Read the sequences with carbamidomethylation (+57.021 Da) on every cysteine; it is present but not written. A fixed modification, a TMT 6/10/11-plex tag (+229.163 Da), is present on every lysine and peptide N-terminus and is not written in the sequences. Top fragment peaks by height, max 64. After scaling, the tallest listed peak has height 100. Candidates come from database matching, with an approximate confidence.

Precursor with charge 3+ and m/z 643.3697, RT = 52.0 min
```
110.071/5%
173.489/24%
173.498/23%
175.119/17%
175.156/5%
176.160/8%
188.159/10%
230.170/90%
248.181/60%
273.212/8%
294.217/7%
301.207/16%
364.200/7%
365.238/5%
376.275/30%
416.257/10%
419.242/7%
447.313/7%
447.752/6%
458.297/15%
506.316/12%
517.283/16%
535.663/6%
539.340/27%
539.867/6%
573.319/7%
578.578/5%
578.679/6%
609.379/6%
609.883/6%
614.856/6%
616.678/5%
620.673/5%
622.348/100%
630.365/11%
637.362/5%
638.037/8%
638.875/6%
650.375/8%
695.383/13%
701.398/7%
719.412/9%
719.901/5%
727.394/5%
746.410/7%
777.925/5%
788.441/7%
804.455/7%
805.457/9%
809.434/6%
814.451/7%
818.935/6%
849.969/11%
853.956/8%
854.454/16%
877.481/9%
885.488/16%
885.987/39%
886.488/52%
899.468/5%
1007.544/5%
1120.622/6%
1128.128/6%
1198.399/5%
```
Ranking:
- ASEIASEKDYK (confidence 99%)
PTMs: only the fixed ones
Chemical formula: C77[13C]12H145N16[15N]3O27
Calculated mass: 1927.0871 Da
Matched intensity: 29%
Cleavages seen: 8 of 10
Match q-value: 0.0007
Measured neutral mass: 1927.087 Da
Residues the ladder does not order: S2-E3, K8-D9
Annotation: tag ion (230.170) | a1 (273.212) | b1 (301.207) | y1 (376.275) | y4(2+) (506.316) | b3 (517.283) | y2 (539.340) | b4 (630.365) | precursor-18(3+) (637.362) | b9(2+) (695.383) | b5 (701.398) | b6 (788.441) | y10(2+) (814.451) | b7-18 (899.468)

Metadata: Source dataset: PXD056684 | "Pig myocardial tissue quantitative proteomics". The sample under study is from Sus scrofa domesticus. Recorded for this sample: strain: Large White; material: myocardial tissue. Proteins were subjected to digestion with trypsin. MS2 spectra: HCD, acquired on Orbitrap Fusion.